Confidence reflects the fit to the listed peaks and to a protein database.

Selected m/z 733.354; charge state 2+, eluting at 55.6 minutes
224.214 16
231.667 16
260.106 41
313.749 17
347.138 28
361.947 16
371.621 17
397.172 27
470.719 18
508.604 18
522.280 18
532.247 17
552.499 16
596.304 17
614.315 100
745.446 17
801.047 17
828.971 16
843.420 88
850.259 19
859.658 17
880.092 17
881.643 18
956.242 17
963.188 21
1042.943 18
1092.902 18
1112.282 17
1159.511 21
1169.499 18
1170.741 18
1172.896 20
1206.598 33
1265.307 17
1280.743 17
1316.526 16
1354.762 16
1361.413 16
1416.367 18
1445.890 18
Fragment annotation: 260.106: b2 | 347.138: b3 | 397.172: int(PPSD) | 596.304: y6-H2O | 614.315: y6 | 843.420: y9 | 1206.598: y12
Proposed peptide: MQSYLGATPPSDAK
Conf.: fairly high, 90%
Modified residues: none | Elemental formula: C63H100N16O22S | Calculated monoisotopic mass: 1464.6919 Da | Protein match: Carboxypeptidase (CHLRE_17g734900v5, A0A2K3CRC1) | Position in protein: 442-455 | Observed mass: 1464.693 Da

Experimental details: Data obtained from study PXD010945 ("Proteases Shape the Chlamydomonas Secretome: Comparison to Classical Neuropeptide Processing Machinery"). Sample origin: Chlamydomonas reinhardtii. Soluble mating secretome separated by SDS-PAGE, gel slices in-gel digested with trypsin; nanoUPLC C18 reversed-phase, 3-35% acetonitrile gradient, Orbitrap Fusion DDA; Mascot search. The protease used was trypsin. Instrument = Orbitrap Fusion.